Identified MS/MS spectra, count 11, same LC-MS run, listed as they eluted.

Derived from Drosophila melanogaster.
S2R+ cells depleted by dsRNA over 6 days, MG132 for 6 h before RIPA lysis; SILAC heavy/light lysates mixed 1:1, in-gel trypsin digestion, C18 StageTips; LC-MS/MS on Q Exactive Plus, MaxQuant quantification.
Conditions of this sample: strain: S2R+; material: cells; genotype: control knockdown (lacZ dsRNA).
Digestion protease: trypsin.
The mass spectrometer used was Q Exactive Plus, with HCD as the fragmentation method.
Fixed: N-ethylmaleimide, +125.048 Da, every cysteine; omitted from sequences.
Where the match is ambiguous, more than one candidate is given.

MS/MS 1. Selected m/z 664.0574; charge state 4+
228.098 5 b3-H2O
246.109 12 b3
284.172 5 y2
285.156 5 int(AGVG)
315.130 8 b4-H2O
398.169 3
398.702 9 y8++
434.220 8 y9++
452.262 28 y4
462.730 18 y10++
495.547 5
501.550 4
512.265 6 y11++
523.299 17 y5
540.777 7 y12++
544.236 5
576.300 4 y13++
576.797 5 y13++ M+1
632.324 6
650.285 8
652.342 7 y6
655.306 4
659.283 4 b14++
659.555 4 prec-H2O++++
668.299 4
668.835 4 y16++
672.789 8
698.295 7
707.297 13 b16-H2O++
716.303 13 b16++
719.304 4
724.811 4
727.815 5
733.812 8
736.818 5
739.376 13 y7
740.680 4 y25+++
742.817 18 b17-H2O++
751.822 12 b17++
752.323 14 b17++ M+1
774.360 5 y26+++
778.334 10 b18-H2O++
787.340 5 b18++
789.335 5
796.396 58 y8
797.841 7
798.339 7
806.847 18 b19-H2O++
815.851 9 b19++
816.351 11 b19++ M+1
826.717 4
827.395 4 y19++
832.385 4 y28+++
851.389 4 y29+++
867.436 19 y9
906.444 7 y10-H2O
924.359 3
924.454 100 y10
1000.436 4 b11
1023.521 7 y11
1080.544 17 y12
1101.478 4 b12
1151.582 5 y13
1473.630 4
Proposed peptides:
  TGSSTSEAHAATTDGGAAGVGAGSEAPAHK 99%
Calculated mass: 2652.2012 Da | Source protein: Protein bunched, class 2/F/G isoform (bun, Q24523)

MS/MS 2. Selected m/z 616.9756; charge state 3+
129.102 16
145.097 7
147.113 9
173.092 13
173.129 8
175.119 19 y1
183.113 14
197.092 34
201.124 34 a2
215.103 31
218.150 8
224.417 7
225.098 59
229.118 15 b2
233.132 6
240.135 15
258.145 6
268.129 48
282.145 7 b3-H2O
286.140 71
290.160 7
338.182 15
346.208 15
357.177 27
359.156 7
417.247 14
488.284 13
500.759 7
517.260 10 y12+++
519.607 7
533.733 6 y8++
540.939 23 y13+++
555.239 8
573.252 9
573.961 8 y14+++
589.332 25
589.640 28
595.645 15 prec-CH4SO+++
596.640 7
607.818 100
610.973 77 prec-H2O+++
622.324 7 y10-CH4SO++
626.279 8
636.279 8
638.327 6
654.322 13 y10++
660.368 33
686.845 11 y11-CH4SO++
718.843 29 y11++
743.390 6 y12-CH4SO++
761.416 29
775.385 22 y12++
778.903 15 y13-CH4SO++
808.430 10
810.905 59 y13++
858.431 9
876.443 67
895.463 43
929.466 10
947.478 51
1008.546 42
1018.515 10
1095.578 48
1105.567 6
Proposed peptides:
  EVALELKENRM[Oxidation]ESER 90%
Calculated mass: 1847.9047 Da

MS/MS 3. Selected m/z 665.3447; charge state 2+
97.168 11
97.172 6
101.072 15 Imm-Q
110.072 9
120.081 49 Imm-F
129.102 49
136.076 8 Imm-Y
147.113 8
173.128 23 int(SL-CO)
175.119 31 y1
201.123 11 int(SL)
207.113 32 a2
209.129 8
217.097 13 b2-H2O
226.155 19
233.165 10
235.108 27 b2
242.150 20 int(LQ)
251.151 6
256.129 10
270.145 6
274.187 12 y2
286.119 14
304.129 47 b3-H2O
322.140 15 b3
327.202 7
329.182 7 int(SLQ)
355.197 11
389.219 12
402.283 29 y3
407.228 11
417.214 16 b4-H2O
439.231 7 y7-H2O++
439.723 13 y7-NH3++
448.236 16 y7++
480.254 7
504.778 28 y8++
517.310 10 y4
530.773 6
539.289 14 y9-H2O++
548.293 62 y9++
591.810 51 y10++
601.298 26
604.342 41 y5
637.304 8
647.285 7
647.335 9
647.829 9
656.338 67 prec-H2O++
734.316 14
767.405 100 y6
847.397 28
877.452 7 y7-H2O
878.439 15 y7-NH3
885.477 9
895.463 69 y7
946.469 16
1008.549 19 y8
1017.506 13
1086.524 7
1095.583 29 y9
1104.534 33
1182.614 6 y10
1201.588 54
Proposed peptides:
  FSSLQYSDKVR 99%
Calculated mass: 1328.6725 Da | Source protein: UDP-glucose:glycoprotein glucosyltransferase (Uggt, Q09332)
Probably mixed in: KPSAVLTETCR/2 at m/z 665.35, with 226.155 b2; 734.316 y5; 847.397 y6; 946.469 y7; 1017.506 y8; 1104.534 y9; 1201.588 y10

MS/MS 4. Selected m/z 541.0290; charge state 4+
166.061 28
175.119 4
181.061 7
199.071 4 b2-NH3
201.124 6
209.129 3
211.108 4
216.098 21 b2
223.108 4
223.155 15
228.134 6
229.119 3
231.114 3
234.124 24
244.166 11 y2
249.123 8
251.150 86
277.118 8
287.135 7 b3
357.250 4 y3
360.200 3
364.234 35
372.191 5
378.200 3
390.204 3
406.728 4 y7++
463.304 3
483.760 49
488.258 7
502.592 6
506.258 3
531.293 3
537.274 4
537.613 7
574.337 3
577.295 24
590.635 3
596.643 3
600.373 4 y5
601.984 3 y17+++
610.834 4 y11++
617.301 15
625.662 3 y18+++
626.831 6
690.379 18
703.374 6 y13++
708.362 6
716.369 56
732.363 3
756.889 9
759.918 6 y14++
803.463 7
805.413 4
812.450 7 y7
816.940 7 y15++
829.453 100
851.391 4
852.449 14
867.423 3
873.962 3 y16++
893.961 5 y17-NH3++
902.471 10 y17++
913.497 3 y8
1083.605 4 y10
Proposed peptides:
  SQAAGNNLNAHGITPDKDLPK 99%
Calculated mass: 2160.0923 Da

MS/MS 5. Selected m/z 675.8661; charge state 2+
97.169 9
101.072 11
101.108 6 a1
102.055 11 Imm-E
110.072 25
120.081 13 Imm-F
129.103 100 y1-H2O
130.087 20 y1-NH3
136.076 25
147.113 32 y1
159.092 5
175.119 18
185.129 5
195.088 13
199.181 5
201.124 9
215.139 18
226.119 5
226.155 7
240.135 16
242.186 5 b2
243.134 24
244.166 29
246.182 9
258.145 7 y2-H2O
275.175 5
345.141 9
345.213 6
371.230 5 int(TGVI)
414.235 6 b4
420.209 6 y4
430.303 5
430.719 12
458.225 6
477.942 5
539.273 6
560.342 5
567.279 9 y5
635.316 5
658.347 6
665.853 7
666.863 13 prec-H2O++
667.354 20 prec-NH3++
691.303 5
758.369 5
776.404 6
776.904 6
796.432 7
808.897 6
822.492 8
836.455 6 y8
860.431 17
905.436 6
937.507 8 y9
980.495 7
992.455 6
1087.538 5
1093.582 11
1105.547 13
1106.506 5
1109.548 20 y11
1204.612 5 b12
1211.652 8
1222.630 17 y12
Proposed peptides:
  KLGDTGVIFGSEK 99%
Calculated mass: 1349.7191 Da | Source protein: Chromosome transmission fidelity 4 (Ctf4, Q494K2)

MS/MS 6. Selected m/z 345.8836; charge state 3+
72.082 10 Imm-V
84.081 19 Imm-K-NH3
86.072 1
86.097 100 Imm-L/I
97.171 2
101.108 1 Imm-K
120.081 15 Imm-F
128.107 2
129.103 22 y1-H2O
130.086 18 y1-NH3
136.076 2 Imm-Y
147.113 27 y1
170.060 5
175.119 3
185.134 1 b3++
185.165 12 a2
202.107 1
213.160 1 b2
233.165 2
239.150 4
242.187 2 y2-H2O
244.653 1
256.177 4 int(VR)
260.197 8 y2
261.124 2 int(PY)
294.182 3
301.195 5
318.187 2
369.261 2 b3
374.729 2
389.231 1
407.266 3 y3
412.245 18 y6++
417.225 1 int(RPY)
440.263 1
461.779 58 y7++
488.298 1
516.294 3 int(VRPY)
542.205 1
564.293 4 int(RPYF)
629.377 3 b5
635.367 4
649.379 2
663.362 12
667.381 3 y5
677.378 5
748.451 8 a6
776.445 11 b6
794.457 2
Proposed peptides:
  LVRPYFLK 99%
Calculated mass: 1034.6277 Da

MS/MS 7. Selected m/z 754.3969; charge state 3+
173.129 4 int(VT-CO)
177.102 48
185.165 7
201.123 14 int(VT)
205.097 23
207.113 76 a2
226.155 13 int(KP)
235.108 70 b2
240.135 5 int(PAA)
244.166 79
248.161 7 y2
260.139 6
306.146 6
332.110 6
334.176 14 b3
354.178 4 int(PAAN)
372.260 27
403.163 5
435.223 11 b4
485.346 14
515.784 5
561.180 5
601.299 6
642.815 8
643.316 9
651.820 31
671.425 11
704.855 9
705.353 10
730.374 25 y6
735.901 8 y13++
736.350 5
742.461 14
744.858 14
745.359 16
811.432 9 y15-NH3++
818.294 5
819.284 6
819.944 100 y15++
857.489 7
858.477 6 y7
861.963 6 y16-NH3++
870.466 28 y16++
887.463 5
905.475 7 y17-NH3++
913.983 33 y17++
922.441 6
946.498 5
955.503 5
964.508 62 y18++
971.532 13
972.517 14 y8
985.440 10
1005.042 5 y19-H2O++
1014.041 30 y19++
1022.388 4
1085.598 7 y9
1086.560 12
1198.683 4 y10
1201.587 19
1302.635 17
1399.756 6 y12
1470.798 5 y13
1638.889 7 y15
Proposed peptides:
  SFVTSTPAANSLINKPQEQTK 99%
Calculated mass: 2260.1699 Da | Source protein: E3 SUMO-protein ligase RanBP2 (Nup358, A0A0B4K7J2)
Probably mixed in: GFTDDNDAWLKPK/2 at m/z 753.86, with 205.097 b2; 244.166 y2; 306.146 b3; 372.260 y3; 485.346 y4; 671.425 y5; 742.461 y6; 857.489 y7; 971.532 y8; 1022.388 b9; 1086.560 y9; 1201.587 y10; 1302.635 y11

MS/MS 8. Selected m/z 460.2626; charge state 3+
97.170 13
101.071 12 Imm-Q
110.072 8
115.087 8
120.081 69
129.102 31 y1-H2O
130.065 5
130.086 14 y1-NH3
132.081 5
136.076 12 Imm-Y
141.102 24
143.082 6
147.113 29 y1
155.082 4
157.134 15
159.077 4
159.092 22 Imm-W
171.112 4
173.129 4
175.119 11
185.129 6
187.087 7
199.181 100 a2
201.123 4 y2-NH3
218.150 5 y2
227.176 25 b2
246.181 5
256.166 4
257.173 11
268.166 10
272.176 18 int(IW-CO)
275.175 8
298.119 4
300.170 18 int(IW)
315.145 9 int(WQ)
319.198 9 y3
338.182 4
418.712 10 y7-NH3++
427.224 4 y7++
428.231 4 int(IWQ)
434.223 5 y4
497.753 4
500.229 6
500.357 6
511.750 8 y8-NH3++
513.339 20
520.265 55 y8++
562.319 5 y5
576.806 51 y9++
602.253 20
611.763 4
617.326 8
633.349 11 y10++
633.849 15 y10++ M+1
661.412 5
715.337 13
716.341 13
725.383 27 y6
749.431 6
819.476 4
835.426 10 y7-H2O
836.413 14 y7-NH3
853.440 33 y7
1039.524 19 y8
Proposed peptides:
  LLIWQYKDTAK 99%
Calculated mass: 1377.7656 Da | Source protein: Nuclear pore complex protein Nup133 (Nup133, Q9VCW3)

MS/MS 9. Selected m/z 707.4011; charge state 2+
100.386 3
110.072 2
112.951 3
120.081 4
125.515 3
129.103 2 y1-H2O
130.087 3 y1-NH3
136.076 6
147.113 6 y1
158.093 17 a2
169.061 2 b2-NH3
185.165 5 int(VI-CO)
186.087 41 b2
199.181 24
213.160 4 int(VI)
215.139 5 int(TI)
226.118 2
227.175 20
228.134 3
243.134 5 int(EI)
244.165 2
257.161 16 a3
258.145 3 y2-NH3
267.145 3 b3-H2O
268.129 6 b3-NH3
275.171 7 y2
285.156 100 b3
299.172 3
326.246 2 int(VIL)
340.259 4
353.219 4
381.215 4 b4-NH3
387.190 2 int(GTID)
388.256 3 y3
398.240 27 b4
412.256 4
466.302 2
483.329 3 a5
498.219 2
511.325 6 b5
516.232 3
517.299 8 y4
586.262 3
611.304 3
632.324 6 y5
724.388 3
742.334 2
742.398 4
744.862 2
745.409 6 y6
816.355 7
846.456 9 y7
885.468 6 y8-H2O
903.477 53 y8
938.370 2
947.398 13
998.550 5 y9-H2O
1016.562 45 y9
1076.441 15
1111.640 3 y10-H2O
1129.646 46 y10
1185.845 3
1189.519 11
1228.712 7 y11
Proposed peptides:
  NAVILGTIDEIQK 99%
Calculated mass: 1412.7875 Da | Source protein: DNA damage-binding protein 1 (pic, Q9XYZ5)
Probably mixed in: LLIEMTENCPK/2 at m/z 708.35, with 227.175 b2; 244.165 y2; 340.259 b3; 586.262 y4; 816.355 y6; 947.398 y7; 1076.441 y8; 1189.519 y9

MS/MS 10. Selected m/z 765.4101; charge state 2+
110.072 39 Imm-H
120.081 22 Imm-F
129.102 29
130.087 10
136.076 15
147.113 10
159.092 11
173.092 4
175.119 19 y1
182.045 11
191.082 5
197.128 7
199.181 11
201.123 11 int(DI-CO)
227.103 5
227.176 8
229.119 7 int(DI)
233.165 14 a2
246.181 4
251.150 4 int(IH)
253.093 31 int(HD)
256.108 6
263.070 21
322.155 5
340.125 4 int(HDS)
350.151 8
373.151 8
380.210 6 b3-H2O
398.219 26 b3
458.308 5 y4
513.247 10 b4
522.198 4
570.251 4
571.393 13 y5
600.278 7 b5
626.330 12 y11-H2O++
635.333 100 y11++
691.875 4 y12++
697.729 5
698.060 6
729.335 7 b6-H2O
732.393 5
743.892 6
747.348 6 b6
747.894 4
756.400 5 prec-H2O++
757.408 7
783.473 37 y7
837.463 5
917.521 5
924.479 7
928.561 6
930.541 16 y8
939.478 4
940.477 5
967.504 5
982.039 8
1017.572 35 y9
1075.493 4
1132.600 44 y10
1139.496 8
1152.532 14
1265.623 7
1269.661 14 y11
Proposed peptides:
  FIHDSFPDIAVLR 99%
Calculated mass: 1528.8038 Da

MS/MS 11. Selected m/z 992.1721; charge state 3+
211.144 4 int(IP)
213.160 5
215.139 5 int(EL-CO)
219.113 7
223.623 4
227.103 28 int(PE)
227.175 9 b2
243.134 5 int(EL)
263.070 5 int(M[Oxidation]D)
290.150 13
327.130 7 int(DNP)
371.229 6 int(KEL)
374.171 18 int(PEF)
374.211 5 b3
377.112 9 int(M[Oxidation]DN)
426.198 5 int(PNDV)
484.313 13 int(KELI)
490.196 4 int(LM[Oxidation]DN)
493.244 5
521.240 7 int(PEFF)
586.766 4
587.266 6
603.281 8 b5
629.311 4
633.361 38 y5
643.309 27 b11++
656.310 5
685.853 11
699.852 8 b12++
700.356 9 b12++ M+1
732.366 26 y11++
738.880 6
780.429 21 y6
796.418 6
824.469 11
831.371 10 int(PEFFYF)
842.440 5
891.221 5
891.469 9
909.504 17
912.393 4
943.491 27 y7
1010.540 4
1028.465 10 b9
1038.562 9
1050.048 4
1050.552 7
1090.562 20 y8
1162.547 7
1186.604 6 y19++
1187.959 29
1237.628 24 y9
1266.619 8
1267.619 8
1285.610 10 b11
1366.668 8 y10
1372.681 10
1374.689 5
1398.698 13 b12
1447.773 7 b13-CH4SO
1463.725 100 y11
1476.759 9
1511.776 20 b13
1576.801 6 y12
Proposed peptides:
  LLM[Oxidation]DNPNDVKELIPEFFYFPEFLK 99%
Calculated mass: 2973.4874 Da | Source protein: Uncharacterized protein, isoform C (CG1295, M9MRV7)